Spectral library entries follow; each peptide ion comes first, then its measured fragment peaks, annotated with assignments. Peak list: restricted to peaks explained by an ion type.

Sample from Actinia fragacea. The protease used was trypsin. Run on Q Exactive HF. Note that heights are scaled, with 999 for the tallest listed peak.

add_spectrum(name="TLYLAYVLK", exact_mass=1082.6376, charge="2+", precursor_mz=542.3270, mz_values=[129.1018, 130.0860, 136.0754, 147.1122, 157.1333, 185.1285, 185.1640, 187.1437, 207.1121, 213.1597, 215.1387, 235.1072, 249.1594, 260.1961, 277.1539, 348.1899, 359.2632, 378.2019, 447.2590, 522.3270, 593.3638, 706.4450, 806.4470, 869.5098], intensity_values=[131, 53, 476, 140, 38, 44, 57, 999, 49, 37, 247, 55, 102, 112, 75, 141, 105, 39, 96, 52, 166, 117, 38, 262], ion=["y1-18", "y1-17", "Imm-Y", "y1", "internal LA-28", "internal LA", "internal VL-28", "a2", "internal AY-28", "internal VL", "b2", "internal AY", "internal LY-28", "y2", "internal LY", "internal YLA", "y3", "b3", "internal LAYV", "y4", "y5", "y6", "b7-18", "y7"])
Est. probability: 0.99

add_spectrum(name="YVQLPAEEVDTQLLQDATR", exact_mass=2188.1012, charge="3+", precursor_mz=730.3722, mz_values=[101.0708, 102.0547, 136.0749, 169.0958, 175.1185, 230.1120, 235.1428, 242.1483, 263.1375, 298.1395, 391.1941, 427.1794, 462.2272, 504.2778, 590.2864, 641.2726, 703.3684, 801.4053, 816.4532, 944.5060, 1045.5541, 1160.5852], intensity_values=[352, 260, 291, 153, 135, 329, 278, 150, 163, 184, 783, 304, 416, 213, 685, 251, 999, 132, 793, 160, 210, 284], ion=["Imm-Q", "Imm-E", "Imm-Y", "internal PA", "y1", "internal TQ", "a2", "internal QL", "b2", "internal PAE", "b3", "internal PAEE", "y4", "b4", "y5", "internal PAEEVD", "y6", "b7", "y7", "y8", "y9", "y10"])
Est. probability: 0.99

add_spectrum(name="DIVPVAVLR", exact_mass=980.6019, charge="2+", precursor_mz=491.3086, mz_values=[175.1185, 201.1228, 229.1176, 268.1649, 327.7172, 367.2321, 458.3071, 557.3732, 654.4271, 753.4941], intensity_values=[141, 684, 526, 56, 288, 71, 248, 108, 999, 109], ion=["y1", "a2", "b2", "internal PVA", "y6^2+", "internal VPVA", "y4", "y5", "y6", "y7"])
Est. probability: 0.99

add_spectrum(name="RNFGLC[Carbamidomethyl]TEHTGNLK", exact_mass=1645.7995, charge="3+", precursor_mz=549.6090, mz_values=[102.0550, 110.0713, 120.0807, 129.1021, 130.0861, 133.0429, 147.1124, 260.1963, 335.1863, 431.2595, 475.2397, 532.3065, 543.6018, 560.3296, 588.3239, 608.7764, 669.3688, 685.3021, 685.8041, 694.3094, 748.3545, 821.4109, 849.3962, 899.4531, 950.4483, 978.4449], intensity_values=[118, 423, 116, 999, 419, 213, 661, 109, 111, 103, 269, 113, 117, 82, 321, 145, 189, 104, 132, 358, 148, 113, 82, 93, 103, 285], ion=["Imm-E", "Imm-H", "Imm-F", "y1-18", "y1-17", "Imm-C(cam)", "y1", "y2", "y6^2+", "y4", "b4", "y5", "precursor-18^3+", "a5", "b5", "b10^2+", "y6", "b12-18^2+", "b12-18^2+ isotope", "b12^2+", "b6", "a7", "b7", "y8", "a8", "b8"])
Est. probability: 0.99

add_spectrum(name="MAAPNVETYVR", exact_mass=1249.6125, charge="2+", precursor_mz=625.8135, mz_values=[102.0549, 104.0527, 136.0753, 141.1015, 169.0963, 175.0893, 175.1181, 184.1072, 186.1230, 203.0839, 212.1019, 214.1175, 274.1207, 283.1392, 311.1696, 382.2059, 437.2484, 440.2128, 480.7405, 489.2534, 516.2601, 524.7706, 538.2955, 649.3267, 667.3370, 766.4052, 863.4233, 880.4459, 960.4728, 977.4998, 1048.5366, 1119.5757], intensity_values=[39, 172, 32, 56, 57, 306, 119, 52, 44, 645, 311, 25, 258, 35, 120, 32, 61, 43, 102, 597, 23, 71, 268, 27, 455, 356, 50, 429, 46, 999, 205, 136], ion=["Imm-E", "Imm-M", "Imm-Y", "internal AP-28", "internal AP", "a2", "y1", "internal PN-28", "internal NV-28", "b2", "internal PN", "internal NV", "b3", "internal APN", "internal PNV", "internal APNV", "y3", "internal PNVE", "y8-17^2+", "y8^2+", "y9-17^2+", "y9^2+", "y4", "y5-18", "y5", "y6", "y7-17", "y7", "y8-17", "y8", "y9", "y10"])
Est. probability: 0.99

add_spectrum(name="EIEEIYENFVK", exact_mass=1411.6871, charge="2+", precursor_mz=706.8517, mz_values=[102.0550, 120.0807, 129.1020, 130.0861, 136.0753, 147.1123, 215.1383, 225.1226, 241.0809, 243.1332, 244.0922, 246.1807, 249.1589, 259.0918, 262.1180, 277.1543, 293.1124, 354.1646, 372.1757, 393.2473, 407.1545, 483.2061, 490.2648, 501.2172, 507.2906, 554.2220, 618.3187, 636.3317, 799.3953, 912.4788, 1023.5071, 1041.5205, 1152.5438, 1153.5468, 1170.5607], intensity_values=[332, 145, 56, 79, 330, 188, 999, 287, 200, 275, 41, 100, 106, 429, 45, 127, 85, 291, 139, 121, 107, 156, 40, 91, 225, 88, 87, 236, 645, 275, 108, 227, 40, 51, 302], ion=["a1", "Imm-F", "y1-18", "y1-17", "Imm-Y", "y1", "a2", "b2-18", "internal EE-18", "b2", "internal EN", "y2", "internal IY-28", "internal EE", "internal NF", "internal IY", "internal YE", "b3-18", "b3", "y3", "internal YEN", "b4-18", "y4-17", "b4", "y4", "internal YENF", "y5-18", "y5", "y6", "y7", "y8-18", "y8", "y9-18", "y9-17", "y9"])
Est. probability: 0.99